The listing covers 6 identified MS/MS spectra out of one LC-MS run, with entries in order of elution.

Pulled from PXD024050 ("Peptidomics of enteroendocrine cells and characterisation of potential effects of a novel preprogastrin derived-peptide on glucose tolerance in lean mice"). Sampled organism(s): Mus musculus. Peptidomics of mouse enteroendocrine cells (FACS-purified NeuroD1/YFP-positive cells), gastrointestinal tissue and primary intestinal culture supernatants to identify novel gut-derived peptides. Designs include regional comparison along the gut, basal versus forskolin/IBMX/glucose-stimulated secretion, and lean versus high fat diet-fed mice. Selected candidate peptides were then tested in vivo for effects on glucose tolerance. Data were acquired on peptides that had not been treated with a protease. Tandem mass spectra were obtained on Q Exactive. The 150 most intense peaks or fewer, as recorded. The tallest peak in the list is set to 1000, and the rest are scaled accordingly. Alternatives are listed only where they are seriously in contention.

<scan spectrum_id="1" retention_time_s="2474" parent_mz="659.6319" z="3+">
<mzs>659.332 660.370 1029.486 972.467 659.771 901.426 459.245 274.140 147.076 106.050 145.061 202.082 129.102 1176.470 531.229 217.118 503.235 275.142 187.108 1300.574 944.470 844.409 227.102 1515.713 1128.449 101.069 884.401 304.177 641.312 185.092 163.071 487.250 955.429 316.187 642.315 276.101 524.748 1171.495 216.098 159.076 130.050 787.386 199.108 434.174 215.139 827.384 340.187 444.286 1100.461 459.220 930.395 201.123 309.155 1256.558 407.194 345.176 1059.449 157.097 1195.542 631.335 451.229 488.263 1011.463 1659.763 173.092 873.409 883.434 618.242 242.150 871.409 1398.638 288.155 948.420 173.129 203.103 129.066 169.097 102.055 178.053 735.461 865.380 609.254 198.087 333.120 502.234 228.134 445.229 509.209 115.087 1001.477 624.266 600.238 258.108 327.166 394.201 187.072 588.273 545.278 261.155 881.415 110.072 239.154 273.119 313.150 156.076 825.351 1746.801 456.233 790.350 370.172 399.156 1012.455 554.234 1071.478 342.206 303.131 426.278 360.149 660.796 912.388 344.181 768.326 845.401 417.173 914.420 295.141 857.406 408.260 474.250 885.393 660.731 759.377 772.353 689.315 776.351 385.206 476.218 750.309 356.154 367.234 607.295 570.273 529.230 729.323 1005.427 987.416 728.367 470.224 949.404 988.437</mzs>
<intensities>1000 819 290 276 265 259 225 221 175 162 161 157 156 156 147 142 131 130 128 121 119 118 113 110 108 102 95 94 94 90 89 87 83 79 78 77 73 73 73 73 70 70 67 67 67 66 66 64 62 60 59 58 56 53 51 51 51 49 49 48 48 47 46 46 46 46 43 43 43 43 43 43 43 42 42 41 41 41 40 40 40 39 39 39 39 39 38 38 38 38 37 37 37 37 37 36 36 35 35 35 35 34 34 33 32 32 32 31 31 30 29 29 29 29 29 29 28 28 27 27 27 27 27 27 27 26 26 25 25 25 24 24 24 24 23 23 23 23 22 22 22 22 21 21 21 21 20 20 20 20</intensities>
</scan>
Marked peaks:
| m/z | ion |
|---|---|
| 1029.486 | b11 |
| 972.467 | b10 |
| 901.426 | b9 |
| 106.050 | y1 |
| 145.061 | y2-H2O |
| 202.082 | y3-H2O |
| 944.470 | a10 |
| 844.409 | b8 |
| 884.401 | b9-NH3 |
| 304.177 | b2 |
| 641.312 | b6-H2O |
| 163.071 | y2 |
| 955.429 | b10-NH3 |
| 642.315 | b6-H2O isotope |
| 216.098 | internal GGT |
| 787.386 | b7 |
| 827.384 | b8-NH3 |
| 930.395 | y12-H2O |
| 488.263 | b4 |
| 618.242 | y9-H2O |
| 1398.638 | b15 |
| 198.087 | internal GGT-H2O |
| 394.201 | b7++ |
| 545.278 | b5 |
| 273.119 | internal SQG |
| 313.150 | internal PSQ |
| 370.172 | internal GPSQ |
| 303.131 | y4-H2O |
| 360.149 | y5-H2O |
| 417.173 | y6-H2O |
| 295.141 | internal PSQ-H2O |
| 607.295 | b13++ |
| 1005.427 | y13 |
| 987.416 | y13-H2O |
Candidates:
1) RFPSGNQGGAGPSQGSGGGTGGS, near certain
Calculated mass: 1975.8732 Da
Backbone bonds with an ion: 12 of 22
Measured neutral mass: 1975.874 Da
Stretches of unproven order: R1-F2, P3-S4, N6-Q7, P12-S13, Q14-G15, S16-G21

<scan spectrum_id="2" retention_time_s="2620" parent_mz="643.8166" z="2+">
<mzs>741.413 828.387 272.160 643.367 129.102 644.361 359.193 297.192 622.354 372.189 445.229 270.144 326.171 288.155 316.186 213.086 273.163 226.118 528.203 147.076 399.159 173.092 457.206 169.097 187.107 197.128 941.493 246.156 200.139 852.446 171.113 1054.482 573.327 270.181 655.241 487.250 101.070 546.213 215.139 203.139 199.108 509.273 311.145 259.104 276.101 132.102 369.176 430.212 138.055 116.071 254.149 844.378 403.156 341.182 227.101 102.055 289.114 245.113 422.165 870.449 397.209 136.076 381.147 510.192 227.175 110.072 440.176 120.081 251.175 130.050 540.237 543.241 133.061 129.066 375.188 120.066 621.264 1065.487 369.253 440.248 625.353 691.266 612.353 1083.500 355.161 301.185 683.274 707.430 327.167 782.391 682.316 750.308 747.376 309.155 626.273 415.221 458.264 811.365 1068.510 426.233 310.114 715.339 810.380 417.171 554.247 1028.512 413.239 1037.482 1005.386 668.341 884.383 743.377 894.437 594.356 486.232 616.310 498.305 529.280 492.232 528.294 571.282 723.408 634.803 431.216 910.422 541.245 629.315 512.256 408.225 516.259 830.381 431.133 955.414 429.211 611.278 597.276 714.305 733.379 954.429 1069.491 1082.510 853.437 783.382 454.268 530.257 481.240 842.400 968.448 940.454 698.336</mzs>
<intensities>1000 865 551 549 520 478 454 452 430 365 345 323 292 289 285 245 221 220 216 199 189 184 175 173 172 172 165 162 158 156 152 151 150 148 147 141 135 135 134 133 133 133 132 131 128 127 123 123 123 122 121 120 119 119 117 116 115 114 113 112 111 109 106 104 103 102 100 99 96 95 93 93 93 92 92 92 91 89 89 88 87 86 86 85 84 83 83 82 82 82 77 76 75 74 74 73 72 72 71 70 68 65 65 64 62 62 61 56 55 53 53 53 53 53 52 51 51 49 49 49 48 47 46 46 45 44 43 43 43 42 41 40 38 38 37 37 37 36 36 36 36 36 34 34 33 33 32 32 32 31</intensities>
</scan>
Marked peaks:
| m/z | ion |
|---|---|
| 741.413 | y7 |
| 445.229 | y4 |
| 528.203 | b7-H2O |
| 399.159 | b6-H2O |
| 941.493 | y9 |
| 852.446 | y8-H2O |
| 1054.482 | b12 |
| 573.327 | y5 |
| 546.213 | b7 |
| 215.139 | y2-H2O |
| 259.104 | b4 |
| 102.055 | y1-H2O |
| 870.449 | y8 |
| 120.066 | y1 |
| 1068.510 | y11-NH3 |
| 417.171 | b6 |
| 1028.512 | y10 |
| 723.408 | y7-H2O |
| 634.803 | parent-H2O++ |
| 714.305 | b9 |
| 853.437 | y8-NH3 |
| 842.400 | b10 |
Candidates:
1) SGGGSAEPAKPDIT, near certain
Calculated mass: 1285.6150 Da
Backbone bonds with an ion: 8 of 13
Measured neutral mass: 1285.619 Da
Stretches of unproven order: S1-G4, P8-A9, P11-D12

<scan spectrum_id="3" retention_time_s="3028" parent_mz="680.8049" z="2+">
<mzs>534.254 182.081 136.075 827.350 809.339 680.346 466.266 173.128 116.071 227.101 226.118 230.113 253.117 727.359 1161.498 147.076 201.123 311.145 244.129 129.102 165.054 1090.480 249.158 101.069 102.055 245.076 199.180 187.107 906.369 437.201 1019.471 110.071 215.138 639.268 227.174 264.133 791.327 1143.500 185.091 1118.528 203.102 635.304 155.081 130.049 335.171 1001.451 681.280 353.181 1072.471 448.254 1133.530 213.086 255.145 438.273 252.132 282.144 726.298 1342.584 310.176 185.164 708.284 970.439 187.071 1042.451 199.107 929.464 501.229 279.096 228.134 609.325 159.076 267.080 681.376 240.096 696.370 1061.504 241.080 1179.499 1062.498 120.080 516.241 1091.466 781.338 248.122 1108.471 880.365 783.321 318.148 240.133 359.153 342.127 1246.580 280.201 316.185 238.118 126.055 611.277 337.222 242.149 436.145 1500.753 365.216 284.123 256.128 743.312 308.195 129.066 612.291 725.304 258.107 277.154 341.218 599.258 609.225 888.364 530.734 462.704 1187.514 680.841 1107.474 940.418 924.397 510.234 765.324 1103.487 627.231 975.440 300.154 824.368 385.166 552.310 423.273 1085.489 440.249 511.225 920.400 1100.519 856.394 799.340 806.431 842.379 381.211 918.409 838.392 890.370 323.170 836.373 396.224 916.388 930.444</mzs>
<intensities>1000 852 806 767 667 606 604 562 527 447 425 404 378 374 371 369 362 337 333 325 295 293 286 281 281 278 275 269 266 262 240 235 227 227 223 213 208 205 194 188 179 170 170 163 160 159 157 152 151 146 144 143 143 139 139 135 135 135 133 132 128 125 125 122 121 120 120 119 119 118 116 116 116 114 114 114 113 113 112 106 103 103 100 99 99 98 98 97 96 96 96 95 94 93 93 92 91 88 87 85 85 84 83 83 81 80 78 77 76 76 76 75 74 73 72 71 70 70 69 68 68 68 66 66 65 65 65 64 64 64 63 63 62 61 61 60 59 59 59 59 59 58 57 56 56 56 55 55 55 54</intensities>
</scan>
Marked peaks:
| m/z | ion |
|---|---|
| 534.254 | y5 |
| 182.081 | y1 |
| 136.075 | Y immonium |
| 827.350 | b8 |
| 809.339 | b8-H2O |
| 173.128 | a2 |
| 253.117 | y2 |
| 1161.498 | b12-H2O |
| 201.123 | b2 |
| 1090.480 | b11-H2O |
| 102.055 | E immonium |
| 437.201 | y4 |
| 110.071 | H immonium |
| 639.268 | b6 |
| 264.133 | internal PPS-H2O |
| 635.304 | y6 |
| 353.181 | internal PPSA |
| 282.144 | internal PPS |
| 726.298 | b7 |
| 708.284 | b7-H2O |
| 516.241 | y5-H2O |
| 1108.471 | b11 |
| 238.118 | internal PSA-H2O |
| 611.277 | a6 |
| 256.128 | internal PSA |
| 462.704 | b9++ |
| 924.397 | b9 |
| 300.154 | internal LEG |
| 511.225 | b10++ |
Candidates:
1) SLEGDHSTPPSAY, near certain
Calculated mass: 1359.5943 Da
Backbone bonds with an ion: 8 of 12
Measured neutral mass: 1359.595 Da
Stretches of unproven order: S1-L2, E3-H6

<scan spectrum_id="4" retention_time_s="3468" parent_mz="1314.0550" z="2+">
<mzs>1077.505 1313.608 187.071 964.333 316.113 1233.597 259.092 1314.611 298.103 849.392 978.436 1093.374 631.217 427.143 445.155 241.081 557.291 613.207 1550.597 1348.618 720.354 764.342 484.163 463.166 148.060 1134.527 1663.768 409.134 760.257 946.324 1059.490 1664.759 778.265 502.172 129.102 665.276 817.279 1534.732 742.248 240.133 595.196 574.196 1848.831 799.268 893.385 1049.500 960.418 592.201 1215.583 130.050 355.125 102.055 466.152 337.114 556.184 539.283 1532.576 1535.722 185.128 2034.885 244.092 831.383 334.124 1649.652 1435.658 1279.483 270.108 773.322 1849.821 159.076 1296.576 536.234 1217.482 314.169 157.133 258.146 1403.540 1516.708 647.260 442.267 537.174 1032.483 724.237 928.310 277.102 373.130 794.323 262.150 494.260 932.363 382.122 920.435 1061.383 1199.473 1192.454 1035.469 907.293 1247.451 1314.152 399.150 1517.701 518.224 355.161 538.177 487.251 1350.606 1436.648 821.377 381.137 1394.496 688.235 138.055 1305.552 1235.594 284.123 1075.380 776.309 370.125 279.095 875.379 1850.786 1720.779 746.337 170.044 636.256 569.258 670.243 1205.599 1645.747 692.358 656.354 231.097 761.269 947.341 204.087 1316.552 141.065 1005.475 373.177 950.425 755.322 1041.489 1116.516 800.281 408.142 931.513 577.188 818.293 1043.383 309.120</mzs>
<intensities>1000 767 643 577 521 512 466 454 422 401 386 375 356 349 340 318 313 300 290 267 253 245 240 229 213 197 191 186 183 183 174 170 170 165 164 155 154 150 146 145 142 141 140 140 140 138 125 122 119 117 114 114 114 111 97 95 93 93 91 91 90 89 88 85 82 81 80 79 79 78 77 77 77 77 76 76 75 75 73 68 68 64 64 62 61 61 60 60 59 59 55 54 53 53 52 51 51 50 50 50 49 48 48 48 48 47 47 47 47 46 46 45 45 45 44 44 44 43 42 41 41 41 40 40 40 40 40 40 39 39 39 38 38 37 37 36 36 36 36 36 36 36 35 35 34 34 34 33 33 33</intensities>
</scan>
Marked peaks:
| m/z | ion |
|---|---|
| 1077.505 | b9 |
| 187.071 | internal EG |
| 964.333 | y9 |
| 316.113 | y3-H2O |
| 1233.597 | b11 |
| 259.092 | y2-H2O |
| 849.392 | b7 |
| 978.436 | b8 |
| 1093.374 | y10 |
| 445.155 | y4-H2O |
| 557.291 | b5 |
| 1550.597 | y15 |
| 1348.618 | b12 |
| 720.354 | b6 |
| 463.166 | y4 |
| 148.060 | y1 |
| 1134.527 | b10 |
| 1663.768 | b15 |
| 760.257 | y7-H2O |
| 946.324 | y9-H2O |
| 1059.490 | b9-H2O |
| 1664.759 | b15 isotope |
| 778.265 | y7 |
| 1534.732 | b14 |
| 240.133 | internal EK-H2O |
| 574.196 | y5-H2O |
| 960.418 | b8-H2O |
| 592.201 | y5 |
| 1215.583 | b11-H2O |
| 130.050 | y1-H2O |
| 102.055 | E immonium |
| 539.283 | b5-H2O |
| 1532.576 | y15-H2O |
| 185.128 | b2 |
| 244.092 | internal GEG |
| 831.383 | b7-H2O |
| 334.124 | y3 |
| 1649.652 | y16 |
| 1435.658 | b13 |
| 1279.483 | y12 |
| 159.076 | internal EG-CO |
| 536.234 | internal EKDY |
| 314.169 | b3 |
| 157.133 | a2 |
| 258.146 | internal EK |
| 1516.708 | b14-H2O |
| 442.267 | b4 |
| 277.102 | y2 |
| 1192.454 | y11 |
| 1517.701 | b14-H2O isotope |
| 1394.496 | y13 |
| 1305.552 | parent-NH3++ |
| 1075.380 | y10-H2O |
| 279.095 | internal DY |
| 1720.779 | b16 |
| 1205.599 | a11 |
| 1645.747 | b15-H2O |
| 692.358 | a6 |
| 1116.516 | b10-H2O |
| 408.142 | internal DYE |
Candidates:
1) ALEKDYEEVGVDSVEGEGEEEGEE, near certain
Calculated mass: 2626.0930 Da
Backbone bonds with an ion: 21 of 23
Measured neutral mass: 2626.095 Da
Stretches of unproven order: A1-L2, G18-E19

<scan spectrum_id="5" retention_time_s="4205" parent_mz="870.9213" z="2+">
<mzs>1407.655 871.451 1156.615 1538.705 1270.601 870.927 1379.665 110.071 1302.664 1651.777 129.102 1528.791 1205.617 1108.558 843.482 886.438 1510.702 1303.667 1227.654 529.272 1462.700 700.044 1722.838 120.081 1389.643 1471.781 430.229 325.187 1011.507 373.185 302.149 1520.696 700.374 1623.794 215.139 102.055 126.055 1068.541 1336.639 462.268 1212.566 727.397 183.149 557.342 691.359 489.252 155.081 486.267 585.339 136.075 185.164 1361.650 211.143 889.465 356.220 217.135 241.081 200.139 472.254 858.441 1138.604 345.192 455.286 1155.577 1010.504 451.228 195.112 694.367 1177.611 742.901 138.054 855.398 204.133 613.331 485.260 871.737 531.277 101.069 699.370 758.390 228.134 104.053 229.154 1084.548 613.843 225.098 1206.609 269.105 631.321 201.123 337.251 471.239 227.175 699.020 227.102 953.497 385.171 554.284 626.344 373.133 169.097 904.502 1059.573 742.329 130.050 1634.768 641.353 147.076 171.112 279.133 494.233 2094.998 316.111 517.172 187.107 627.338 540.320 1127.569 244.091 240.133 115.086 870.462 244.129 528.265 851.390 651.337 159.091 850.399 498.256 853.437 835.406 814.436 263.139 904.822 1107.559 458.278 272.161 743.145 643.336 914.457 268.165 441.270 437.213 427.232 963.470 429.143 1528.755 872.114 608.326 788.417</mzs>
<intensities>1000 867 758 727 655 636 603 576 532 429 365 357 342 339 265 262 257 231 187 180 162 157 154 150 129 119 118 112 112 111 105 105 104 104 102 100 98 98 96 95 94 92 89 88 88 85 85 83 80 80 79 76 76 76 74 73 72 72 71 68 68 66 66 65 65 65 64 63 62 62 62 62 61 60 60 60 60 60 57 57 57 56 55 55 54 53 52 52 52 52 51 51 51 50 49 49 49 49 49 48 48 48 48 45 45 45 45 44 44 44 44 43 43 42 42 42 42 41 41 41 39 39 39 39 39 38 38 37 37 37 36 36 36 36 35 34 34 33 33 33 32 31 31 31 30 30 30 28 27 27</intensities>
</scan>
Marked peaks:
| m/z | ion |
|---|---|
| 1407.655 | b13 |
| 1538.705 | b14 |
| 1270.601 | b12 |
| 1379.665 | a13 |
| 110.071 | H immonium |
| 1651.777 | b15 |
| 886.438 | b8 |
| 1510.702 | a14 |
| 529.272 | b5 |
| 1389.643 | b13-H2O |
| 1520.696 | b14-H2O |
| 1623.794 | a15 |
| 1212.566 | y11 |
| 136.075 | Y immonium |
| 858.441 | a8 |
| 1155.577 | b11 |
| 855.398 | y8 |
| 104.053 | M immonium |
| 1084.548 | b10 |
| 471.239 | y4 |
| 385.171 | internal PTAD |
| 1634.768 | b15-NH3 |
Candidates:
1) SDGLRPPYPTADHMLA, near certain
Calculated mass: 1739.8301 Da
Backbone bonds with an ion: 8 of 15
Measured neutral mass: 1739.828 Da
Stretches of unproven order: S1-R5, P6-Y8, P9-T10

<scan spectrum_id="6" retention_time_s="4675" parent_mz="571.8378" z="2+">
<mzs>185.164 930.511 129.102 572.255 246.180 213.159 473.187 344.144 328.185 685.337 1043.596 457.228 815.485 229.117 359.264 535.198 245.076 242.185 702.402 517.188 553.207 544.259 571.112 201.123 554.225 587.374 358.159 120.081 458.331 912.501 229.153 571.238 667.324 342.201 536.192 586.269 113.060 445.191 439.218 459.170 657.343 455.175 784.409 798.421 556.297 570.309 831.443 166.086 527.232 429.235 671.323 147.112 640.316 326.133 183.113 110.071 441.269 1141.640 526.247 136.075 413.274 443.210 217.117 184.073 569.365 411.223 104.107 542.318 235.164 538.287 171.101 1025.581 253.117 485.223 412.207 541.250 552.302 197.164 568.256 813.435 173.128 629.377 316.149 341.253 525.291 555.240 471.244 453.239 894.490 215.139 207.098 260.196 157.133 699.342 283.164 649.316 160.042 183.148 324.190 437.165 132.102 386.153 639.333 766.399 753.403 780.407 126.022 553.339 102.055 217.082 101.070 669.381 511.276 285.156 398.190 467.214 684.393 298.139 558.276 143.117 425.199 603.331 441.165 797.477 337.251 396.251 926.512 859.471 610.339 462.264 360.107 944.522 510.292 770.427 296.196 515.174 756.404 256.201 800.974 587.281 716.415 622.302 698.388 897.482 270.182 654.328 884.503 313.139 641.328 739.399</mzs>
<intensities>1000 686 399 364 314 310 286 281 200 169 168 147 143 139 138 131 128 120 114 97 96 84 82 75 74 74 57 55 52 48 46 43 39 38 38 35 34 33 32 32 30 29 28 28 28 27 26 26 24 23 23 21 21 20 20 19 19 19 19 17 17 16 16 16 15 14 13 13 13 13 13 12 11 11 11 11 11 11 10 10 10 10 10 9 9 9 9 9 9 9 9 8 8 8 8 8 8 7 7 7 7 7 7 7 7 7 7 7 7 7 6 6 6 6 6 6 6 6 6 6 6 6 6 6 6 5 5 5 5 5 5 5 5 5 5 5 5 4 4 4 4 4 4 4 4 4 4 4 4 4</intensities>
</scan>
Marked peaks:
| m/z | ion |
|---|---|
| 185.164 | a2 |
| 930.511 | y8 |
| 246.180 | y2 |
| 213.159 | b2 |
| 473.187 | internal DLDE |
| 344.144 | internal DLD |
| 328.185 | b3 |
| 685.337 | b6 |
| 1043.596 | y9 |
| 457.228 | internal LDLD |
| 815.485 | y7 |
| 229.117 | internal LD |
| 359.264 | y3 |
| 245.076 | internal DE |
| 242.185 | internal IK |
| 702.402 | y6 |
| 201.123 | internal LD-CO |
| 587.374 | y5 |
| 358.159 | internal LDE |
| 458.331 | y4 |
| 912.501 | y8-H2O |
| 229.153 | y2-NH3 |
| 667.324 | b6-H2O |
| 342.201 | internal LDL |
| 657.343 | a6 |
| 784.409 | b7 |
| 556.297 | b5 |
| 441.269 | b4 |
| 413.274 | a4 |
| 569.365 | y5-H2O |
| 538.287 | b5-H2O |
| 1025.581 | b9 |
| 341.253 | y3-H2O |
| 766.399 | b7-H2O |
| 102.055 | E immonium |
| 217.082 | internal DE-CO |
| 684.393 | y6-H2O |
| 797.477 | y7-H2O |
| 897.482 | b8 |
Candidates:
1) VLDLDEVIKV, near certain
Calculated mass: 1141.6594 Da
Backbone bonds with an ion: 9 of 9
Measured neutral mass: 1141.661 Da
Stretches of unproven order: none